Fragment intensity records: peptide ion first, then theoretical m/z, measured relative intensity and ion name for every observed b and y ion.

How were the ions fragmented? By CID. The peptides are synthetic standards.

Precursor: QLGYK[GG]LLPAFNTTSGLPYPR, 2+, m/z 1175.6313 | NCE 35
532.288 130 y4
645.372 10 y5
702.393 40 y6
704.373 10 b5
789.425 40 y7
817.457 30 b6
890.473 20 y8
930.541 140 b7
945.018 40 y16²⁺
991.521 30 y9
1026.549 20 y17²⁺
1027.594 10 b8
1055.060 80 y18²⁺
1098.631 10 b9
1105.564 70 y10
1111.602 30 y19²⁺
1245.699 10 b10
1252.632 50 y11
1323.669 30 y12
1420.722 999 y13
1533.806 180 y14
1646.890 90 y15
1648.869 20 b14
1818.975 30 b16

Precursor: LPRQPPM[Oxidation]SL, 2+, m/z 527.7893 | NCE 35
211.144 20 b2
219.134 130 y2
296.682 20 b5²⁺
345.208 30 b6²⁺
366.169 10 y3
367.245 90 b3
418.726 280 b7²⁺
462.242 450 b8²⁺
463.222 140 y4
471.247 849 y8²⁺
495.304 999 b4
560.275 390 y5
592.357 110 b5
688.333 30 y6
689.409 20 b6
836.445 220 b7
844.435 90 y7
923.477 30 b8
941.487 40 y8

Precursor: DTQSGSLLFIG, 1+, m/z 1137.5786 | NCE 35
689.310 40 b7
802.394 230 b8
921.504 30 y9
949.463 490 b9
1062.547 999 b10

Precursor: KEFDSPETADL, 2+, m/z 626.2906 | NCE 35
247.129 90 y2
318.166 20 y3
405.213 60 b3
419.214 40 y4
467.711 20 b8²⁺
503.230 50 b9²⁺
520.240 70 b4
560.743 999 b10²⁺
607.272 250 b5
645.309 180 y6
704.325 10 b6
732.341 60 y7
833.368 100 b7
847.368 130 y8
934.415 80 b8
994.436 20 y9
1005.452 230 b9
1120.479 90 b10
1123.479 20 y10

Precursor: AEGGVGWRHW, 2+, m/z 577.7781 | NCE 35
201.087 50 b2
205.097 60 y1
258.108 30 b3
315.130 60 b4
342.156 80 y2
371.183 60 y5²⁺
414.198 40 b5
420.717 60 y6²⁺
449.228 100 y7²⁺
471.220 10 b6
475.733 230 b9²⁺
477.738 999 y8²⁺
498.257 190 y3
542.260 120 y9²⁺
657.299 20 b7
684.336 150 y4
741.358 779 y5
813.400 130 b8
840.426 70 y6
897.448 30 y7
950.459 170 b9
954.469 170 y8

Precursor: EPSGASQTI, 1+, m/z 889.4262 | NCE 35
361.208 250 y3
442.193 312 b5
448.240 312 y4
519.277 62 y5
529.225 187 b6
576.299 312 y6
657.284 687 b7
663.331 874 y7
758.332 999 b8

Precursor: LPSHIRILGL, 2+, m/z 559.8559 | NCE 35
189.123 40 y2
211.144 50 b2
298.176 30 b3
302.207 40 y3
352.714 60 b6²⁺
409.256 160 b7²⁺
411.271 200 y7²⁺
415.292 20 y4
435.235 70 b4
454.787 340 y8²⁺
465.798 450 b8²⁺
494.309 380 b9²⁺
503.314 999 y9²⁺
548.319 120 b5
571.393 170 y5
684.477 210 y6
704.420 40 b6
817.504 90 b7
821.536 100 y7
908.568 250 y8
930.588 30 b8
987.610 40 b9
1005.620 40 y9